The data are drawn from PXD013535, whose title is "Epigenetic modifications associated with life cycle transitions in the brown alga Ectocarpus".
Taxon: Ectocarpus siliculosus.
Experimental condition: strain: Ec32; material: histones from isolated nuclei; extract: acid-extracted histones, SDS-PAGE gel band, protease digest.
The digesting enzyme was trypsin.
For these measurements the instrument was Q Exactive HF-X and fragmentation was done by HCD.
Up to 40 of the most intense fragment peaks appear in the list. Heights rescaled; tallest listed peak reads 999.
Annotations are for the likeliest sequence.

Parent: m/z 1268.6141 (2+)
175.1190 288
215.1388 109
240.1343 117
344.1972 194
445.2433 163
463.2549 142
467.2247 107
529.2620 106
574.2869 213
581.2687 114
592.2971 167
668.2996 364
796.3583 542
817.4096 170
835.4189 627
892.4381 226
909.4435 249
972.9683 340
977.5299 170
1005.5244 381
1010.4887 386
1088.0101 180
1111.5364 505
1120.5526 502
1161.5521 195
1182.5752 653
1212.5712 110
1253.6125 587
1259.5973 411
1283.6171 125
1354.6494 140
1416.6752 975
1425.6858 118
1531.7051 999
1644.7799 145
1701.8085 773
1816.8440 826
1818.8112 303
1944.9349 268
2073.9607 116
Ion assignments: 175.1190 -> y1 +R; 467.2247 -> y3 +YE; 581.2687 -> y4 +N; 668.2996 -> y5 +S; 796.3583 -> y6 +Q; 909.4435 -> y7 +I; 1010.4887 -> y8 +T; 1111.5364 -> y9 +T; 1182.5752 -> y10 +A; 1253.6125 -> y11 +A; 1416.6752 -> y12 +Y; 1531.7051 -> y13 +D; 1644.7799 -> y14 +I; 1701.8085 -> y15 +G; 1816.8440 -> y16 +D; 1944.9349 -> y17 +K; 972.9683 -> y17²⁺; 2073.9607 -> y18 +E; 1088.0101 -> y19²⁺ +T; 1161.5521 -> y20²⁺ +F; 215.1388 -> b2 +LT; 463.2549 -> b4 +FT; 592.2971 -> b5 +E; 835.4189 -> b7 +KD; 892.4381 -> b8 +G; 1005.5244 -> b9 +I; 1120.5526 -> b10 +D; 1283.6171 -> b11 +Y; 1354.6494 -> b12 +A; 1425.6858 -> b13 +A; 344.1972 -> b3-H2O; 445.2433 -> b4-H2O; 574.2869 -> b5-H2O; 817.4096 -> b7-H2O; 977.5299 -> a9; 1259.5973 -> prec-H2O²⁺
Ranking:
1. LTFTEKDGIDYAATTIQSNYER | 99%
Modified residues: none
Theoretical neutral mass: 2535.2129 Da
Mass error: +0.3 ppm
Share of listed intensity explained: 95%
Bond coverage: 19 of 21
Observed mass: 2535.214 Da
Residues whose order the peaks leave open: L1-T2, Y20-E21